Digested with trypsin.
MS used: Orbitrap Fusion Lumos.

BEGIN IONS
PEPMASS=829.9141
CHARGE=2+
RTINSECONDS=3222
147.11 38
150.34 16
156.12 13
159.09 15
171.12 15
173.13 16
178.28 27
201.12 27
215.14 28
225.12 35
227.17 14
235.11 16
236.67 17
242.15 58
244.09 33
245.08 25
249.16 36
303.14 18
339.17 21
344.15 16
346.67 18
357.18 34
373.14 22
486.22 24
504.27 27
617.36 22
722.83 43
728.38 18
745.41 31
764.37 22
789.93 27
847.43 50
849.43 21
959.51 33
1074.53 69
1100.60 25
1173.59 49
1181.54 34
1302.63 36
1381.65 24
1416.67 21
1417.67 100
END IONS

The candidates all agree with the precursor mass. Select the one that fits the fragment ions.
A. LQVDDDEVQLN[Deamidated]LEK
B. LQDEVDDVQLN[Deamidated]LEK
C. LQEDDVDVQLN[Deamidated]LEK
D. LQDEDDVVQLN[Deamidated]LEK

Best fit: B
Matched fragment ions of the b and y series: 6 for A, 12 for B, 9 for C and 10 for D.

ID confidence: 90%
Peak labels:
y1	147.11
b2-NH3	225.12
b2	242.15
internal-QD	244.09
internal-DE	245.08
b3-H2O	339.17
internal-DEV	344.15
b3	357.18
internal-QDE	373.14
b4	486.22
y4	504.27
y5	617.36
y6-NH3	728.38
y6	745.41
y13-H2O++	764.37
y8	959.51
y9	1074.53
y10	1173.59
y11	1302.63
y12	1417.67